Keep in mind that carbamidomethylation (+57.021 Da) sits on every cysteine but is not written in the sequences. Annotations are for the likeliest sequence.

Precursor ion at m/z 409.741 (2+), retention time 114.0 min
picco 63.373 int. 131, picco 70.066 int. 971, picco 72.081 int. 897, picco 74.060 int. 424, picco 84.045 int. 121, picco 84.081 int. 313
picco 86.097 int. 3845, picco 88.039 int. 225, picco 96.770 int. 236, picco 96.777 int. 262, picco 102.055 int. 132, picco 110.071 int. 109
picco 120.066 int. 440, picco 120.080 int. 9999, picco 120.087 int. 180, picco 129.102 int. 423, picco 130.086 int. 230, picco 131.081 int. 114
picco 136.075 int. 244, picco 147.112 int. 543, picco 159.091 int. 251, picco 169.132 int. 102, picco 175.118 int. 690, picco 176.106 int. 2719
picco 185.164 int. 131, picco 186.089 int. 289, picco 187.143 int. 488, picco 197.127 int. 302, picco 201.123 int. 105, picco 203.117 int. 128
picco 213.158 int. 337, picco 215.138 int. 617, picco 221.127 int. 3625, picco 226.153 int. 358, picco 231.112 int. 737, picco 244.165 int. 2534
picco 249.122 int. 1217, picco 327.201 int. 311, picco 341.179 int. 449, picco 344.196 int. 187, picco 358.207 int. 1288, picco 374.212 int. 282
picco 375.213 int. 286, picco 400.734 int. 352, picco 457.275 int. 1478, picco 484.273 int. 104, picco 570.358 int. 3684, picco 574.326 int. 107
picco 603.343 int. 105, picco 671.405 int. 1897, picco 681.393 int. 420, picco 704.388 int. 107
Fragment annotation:
70.066,Imm-P
72.081,Imm-V
74.060,Imm-T
84.081,Imm-K-NH3
86.097,Imm-L/I
120.080,Imm-F
129.102,y1-H2O
130.086,y1-NH3
147.112,y1
185.164,LV-CO internal
187.143,TL-CO internal
197.127,TL-H2O internal
213.158,LV internal
215.138,TL internal
221.127,a2
226.153,y2-H2O
231.112,b2-H2O
244.165,y2
249.122,b2
327.201,y6-H2O(2+)
341.179,y3-NH3
344.196,b3-H2O
358.207,y3
400.734,p-H2O(2+)
457.275,y4
570.358,y5
671.405,y6
Putative peptide: FTLVNPK (0.99)
Modified residues: none
Share of listed intensity explained: 83%
Neutral mass: 817.467 Da
Termini: one end was not made by the enzyme

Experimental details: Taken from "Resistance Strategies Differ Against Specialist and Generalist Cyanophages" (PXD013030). Sample conditions: organism: Synechococcus; treatment: cyanophage infection. Proteins were cut into peptides with trypsin. How were the spectra acquired? On Q Exactive, using HCD.